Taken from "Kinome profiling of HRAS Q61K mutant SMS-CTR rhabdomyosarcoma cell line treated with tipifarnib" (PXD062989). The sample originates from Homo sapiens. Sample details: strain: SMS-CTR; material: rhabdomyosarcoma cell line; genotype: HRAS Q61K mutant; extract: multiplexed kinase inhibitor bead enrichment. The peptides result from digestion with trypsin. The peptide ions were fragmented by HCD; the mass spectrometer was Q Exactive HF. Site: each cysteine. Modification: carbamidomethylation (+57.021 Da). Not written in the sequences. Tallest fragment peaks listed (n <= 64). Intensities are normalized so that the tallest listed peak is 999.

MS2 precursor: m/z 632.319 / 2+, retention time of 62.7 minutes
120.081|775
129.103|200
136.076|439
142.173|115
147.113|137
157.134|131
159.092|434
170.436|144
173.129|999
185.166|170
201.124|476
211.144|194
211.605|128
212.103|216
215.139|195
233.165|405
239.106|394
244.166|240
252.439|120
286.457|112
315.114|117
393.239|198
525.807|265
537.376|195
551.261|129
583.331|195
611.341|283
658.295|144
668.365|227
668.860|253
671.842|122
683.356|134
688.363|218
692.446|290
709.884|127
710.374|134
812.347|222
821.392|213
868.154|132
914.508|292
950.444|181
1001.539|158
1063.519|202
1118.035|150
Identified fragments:
ion	m/z
y1	147.113
y2	244.166
y7	821.392
y8	950.444
y9	1063.519
b2	201.124
y1-H2O	129.103
a2	173.129
Interpretation: TVIEDMLAM[+15.9949]PK (about even, 50%) or TVIEDM[+15.9949]LAMPK (about even, 50%)
Positional isomers that this scan does not fully resolve.
Neutral mass: 1262.623 Da